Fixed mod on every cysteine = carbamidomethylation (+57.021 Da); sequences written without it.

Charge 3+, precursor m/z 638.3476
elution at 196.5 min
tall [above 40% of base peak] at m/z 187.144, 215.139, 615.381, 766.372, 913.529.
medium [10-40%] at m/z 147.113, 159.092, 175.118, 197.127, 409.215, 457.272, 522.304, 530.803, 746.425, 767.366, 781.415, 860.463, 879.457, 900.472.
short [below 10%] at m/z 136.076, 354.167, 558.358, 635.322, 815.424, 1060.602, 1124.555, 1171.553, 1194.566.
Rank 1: LGIGHIKWELEDLSFR
How sure: 99%
Not ruled out: none
PTMs: none
Intensity explained: 24%
Bonds covered: 8 of 15
Protein match: GTP pyrophosphokinase (relA, Q88MB8)
Measured neutral mass: 1912.021 Da
Order taken from the database: G2-I3, G4-K7, W8-E9, E11-D12, S14-F15
Fragment ions:
766.372 y6
522.304 y4
879.457 y7
159.092 W immonium
900.472 y15(2+)
175.118 y1
409.215 y3
1194.566 y9
815.424 y13(2+)

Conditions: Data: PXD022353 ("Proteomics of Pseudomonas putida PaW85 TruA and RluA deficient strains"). The sample was prepared from Pseudomonas putida KT2440. Conditions of this sample: strain: PaW85 (KT2440 isogenic); material: whole cells; genotype: truA deletion; medium: M9 glucose + casamino acids; time: mid-log phase. The enzyme used for digestion was trypsin. Mass spectrometer: LTQ Orbitrap XL.